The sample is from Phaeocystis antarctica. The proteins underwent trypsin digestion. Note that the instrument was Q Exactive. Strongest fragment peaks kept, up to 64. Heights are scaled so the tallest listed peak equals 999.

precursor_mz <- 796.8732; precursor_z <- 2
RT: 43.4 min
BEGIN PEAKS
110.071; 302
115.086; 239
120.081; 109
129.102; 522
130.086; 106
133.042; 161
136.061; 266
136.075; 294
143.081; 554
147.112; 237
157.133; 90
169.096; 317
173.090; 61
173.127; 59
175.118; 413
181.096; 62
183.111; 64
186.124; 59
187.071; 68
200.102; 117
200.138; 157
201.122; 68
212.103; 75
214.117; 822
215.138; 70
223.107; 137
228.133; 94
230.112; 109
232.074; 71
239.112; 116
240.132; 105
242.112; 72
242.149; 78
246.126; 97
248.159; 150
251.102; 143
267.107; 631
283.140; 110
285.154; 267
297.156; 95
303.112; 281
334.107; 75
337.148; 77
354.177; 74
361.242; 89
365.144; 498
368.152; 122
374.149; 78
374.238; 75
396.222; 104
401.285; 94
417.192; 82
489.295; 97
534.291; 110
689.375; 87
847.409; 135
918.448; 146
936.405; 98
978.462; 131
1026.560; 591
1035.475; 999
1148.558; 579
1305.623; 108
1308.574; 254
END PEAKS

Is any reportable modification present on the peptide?
Yes. What should be reported: carbamidomethylation on C5 and carbamidomethylation on C8.

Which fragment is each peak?
- y1 +K, 147.11
- y2 +T, 248.16
- y3 +L, 361.24
- y4 +Q, 489.30
- y6 +EA, 689.38
- y8 +C[Carbamidomethyl]E, 978.46
- y9 +G, 1035.48
- y10 +L, 1148.56
- y11 +C[Carbamidomethyl], 1308.57
- b2 +AA, 143.08
- b3 +A, 214.12
- b4 +A, 285.15
- y1-H2O, 129.10
- y1-NH3, 130.09
- a2, 115.09
- a3, 186.12
- AAC[Carbamidomethyl] internal, 303.11
- AAAC[Carbamidomethyl] internal, 374.15
- imm. C(cam), 133.04

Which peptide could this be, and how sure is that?
AAAAC[Carbamidomethyl]LGC[Carbamidomethyl]EEAQLTK, 99%